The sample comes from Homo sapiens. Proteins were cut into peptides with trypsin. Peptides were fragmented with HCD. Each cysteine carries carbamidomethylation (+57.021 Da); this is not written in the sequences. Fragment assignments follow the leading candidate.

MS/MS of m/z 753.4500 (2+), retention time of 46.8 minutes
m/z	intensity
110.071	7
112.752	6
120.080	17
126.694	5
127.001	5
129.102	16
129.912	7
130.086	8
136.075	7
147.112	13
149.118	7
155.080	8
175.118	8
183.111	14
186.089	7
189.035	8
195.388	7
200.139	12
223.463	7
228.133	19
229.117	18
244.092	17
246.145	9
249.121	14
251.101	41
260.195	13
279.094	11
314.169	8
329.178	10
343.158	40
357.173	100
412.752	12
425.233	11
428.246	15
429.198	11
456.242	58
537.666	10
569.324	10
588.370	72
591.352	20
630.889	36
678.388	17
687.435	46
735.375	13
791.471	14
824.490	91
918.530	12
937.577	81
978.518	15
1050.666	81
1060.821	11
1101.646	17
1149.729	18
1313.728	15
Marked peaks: 147.112 y1 +K | 260.195 y2 +L | 588.370 y6 | 687.435 y7 +V | 824.490 y8 +H | 412.752 y8^2 | 937.577 y9 +I | 1050.666 y10 +I | 1149.729 y11 +V | 229.117 b2 +LD | 357.173 b3 +Q | 456.242 b4 +V | 569.324 b5 +I | 918.530 b8 +IHV | 129.102 y1-H2O | 130.086 y1-NH3 | 630.889 y12-NH3^2 | 329.178 a3 | 428.246 a4 | 200.139 internal-QV-CO | 228.133 internal-QV | 244.092 internal-DQ | 343.158 internal-DQV | 110.071 immonium H
Proposed peptides:
  LDQVIIHVGALSLK - high
Precursor mass error: -8.1 ppm; Explained intensity: 70%; Protein: N-acetylneuraminate lyase (NPL, Q9BXD5); Position in protein: 78-91; Precursor neutral mass: 1504.885 Da; Residues whose order the peaks leave open: L1-D2, G9-S12